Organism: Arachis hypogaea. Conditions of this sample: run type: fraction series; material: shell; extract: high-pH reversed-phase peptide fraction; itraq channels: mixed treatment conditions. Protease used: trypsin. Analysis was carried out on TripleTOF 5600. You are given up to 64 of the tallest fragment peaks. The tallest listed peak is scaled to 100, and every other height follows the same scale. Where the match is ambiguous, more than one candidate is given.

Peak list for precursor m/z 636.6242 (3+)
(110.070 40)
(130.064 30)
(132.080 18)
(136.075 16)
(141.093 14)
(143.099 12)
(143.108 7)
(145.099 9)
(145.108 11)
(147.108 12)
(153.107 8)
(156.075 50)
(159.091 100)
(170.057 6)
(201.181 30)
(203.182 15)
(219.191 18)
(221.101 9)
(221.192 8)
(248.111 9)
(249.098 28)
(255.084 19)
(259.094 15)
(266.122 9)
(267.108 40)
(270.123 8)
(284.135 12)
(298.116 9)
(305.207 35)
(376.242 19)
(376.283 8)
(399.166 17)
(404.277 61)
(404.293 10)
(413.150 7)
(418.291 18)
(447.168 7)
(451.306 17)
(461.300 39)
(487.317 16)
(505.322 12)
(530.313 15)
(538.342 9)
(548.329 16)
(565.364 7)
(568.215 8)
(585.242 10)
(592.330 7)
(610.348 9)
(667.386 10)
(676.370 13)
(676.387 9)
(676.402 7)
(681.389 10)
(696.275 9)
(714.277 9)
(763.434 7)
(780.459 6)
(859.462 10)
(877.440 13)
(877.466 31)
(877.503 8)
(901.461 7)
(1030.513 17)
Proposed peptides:
#1 (+304.21)-VGSQSNWMEWDQH | 0.99
Modifications: an iTRAQ 8-plex tag on the N-terminus | Chemical formula: C76[13C]7H118N23[15N]O26S | Precursor mass error: -3.5 ppm | Cleavages seen: 11 of 12 | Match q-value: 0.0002
Fragment matches: 110.070: imm H, 156.075: y1, 159.091: imm W, 266.122: y2-H2O, 267.108: y2-NH3, 284.135: y2, 376.283: a1, 399.166: y3, 404.277: b1, 447.168: internal WME, 461.300: b2, 530.313: b3-H2O, 548.329: b3, 568.215: y4-NH3, 585.242: y4, 676.387: b4, 696.275: y5-H2O, 714.277: y5, 763.434: b5, 859.462: b6-H2O, 877.466: b6